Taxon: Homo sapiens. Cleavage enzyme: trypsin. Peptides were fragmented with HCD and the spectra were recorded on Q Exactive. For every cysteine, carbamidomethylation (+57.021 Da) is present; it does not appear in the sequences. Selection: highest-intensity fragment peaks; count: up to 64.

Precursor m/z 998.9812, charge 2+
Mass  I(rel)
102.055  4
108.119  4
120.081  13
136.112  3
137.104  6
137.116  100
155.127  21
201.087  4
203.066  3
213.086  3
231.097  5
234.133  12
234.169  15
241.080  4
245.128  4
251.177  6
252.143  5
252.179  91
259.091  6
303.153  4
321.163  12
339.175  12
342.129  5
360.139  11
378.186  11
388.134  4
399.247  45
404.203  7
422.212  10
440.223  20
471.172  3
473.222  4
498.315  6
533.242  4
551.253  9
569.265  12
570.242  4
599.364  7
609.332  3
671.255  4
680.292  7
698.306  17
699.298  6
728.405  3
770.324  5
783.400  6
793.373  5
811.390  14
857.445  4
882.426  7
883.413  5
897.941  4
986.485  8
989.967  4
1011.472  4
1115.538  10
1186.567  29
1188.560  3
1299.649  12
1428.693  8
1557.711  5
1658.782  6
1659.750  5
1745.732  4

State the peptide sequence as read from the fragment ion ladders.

For precursor m/z 998.9812 and charge 2+: neutral mass 1995.948 Da.

y ions in order from the C-terminus, measured from water plus a proton (19.018):
y1 155.127: +136.109 = K(+8.01)
y2 252.179: +97.052 = P
y3 399.247: +147.068 = F
y4 498.315: +99.068 = V
y5 599.364: +101.049 = T
y6 728.405: +129.041 = E
y7 857.445: +129.040 = E
y8 986.485: +129.040 = E
y9 1115.538: +129.053 = E
y10 1186.567: +71.029 = A
y11 1299.649: +113.082 = L/I
y12 1428.693: +129.044 = E
y14 1658.782: +230.089 = possibly E + T, or M + V (order not shown)
Difference between MH+ and the last y ion: 338.17 = an unread stretch

Take a proton (1.007) as the start and read the b series from the N-terminus:
b2 203.066: +202.059 = possibly A + M, or D + S (order not shown)
b3 339.175: +136.109 = K(+8.01)
b4 440.223: +101.048 = T
b5 569.265: +129.042 = E
b6 698.306: +129.041 = E
b7 811.390: +113.084 = L/I
b8 882.426: +71.036 = A
b9 1011.472: +129.046 = E

These steps get as far as <202.059>K[+8.0142]TEELAEEEETVFPK[+8.0142], leaving the gaps open. Leu and Ile weigh the same, so both are written L.

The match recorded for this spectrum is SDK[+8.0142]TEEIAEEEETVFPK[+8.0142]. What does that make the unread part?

SD weighs 202.059, for the gap of 202.059.
Calculated mass 1995.950 Da; observed 1995.948 Da.

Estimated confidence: 99%
Peak annotations: y_1-H2O (137.116), y_2 (252.179), y_3 (399.247), y_10 (1186.567), y_1 (155.127), b_4 (440.223), b_6 (698.306), y_2-H2O (234.169), b_7 (811.390), immonium F (120.081), b_3-H2O (321.163), y_11 (1299.649), b_5 (569.265), b_3 (339.175), internal TEE (360.139), y_9 (1115.538), b_4-H2O (422.212), b_5-H2O (551.253), y_12 (1428.693), y_8 (986.485), y_5 (599.364), b_8 (882.426), b_6-H2O (680.292), y_4 (498.315), y_14 (1658.782), a_7 (783.400), internal EE (259.091), internal DK[+8.0142] (252.143), internal TEE-H2O (342.129), b_7-H2O (793.373), internal TE (231.097), y_7 (857.445), parent-H2O^2 (989.967), internal TEEI (473.222), y_15^2 (897.941), internal FP (245.128), internal EEE (388.134), internal AE (201.087), immonium E (102.055), b_9 (1011.472), internal EE-H2O (241.080), y_6 (728.405), internal TE-H2O (213.086), b_2 (203.066)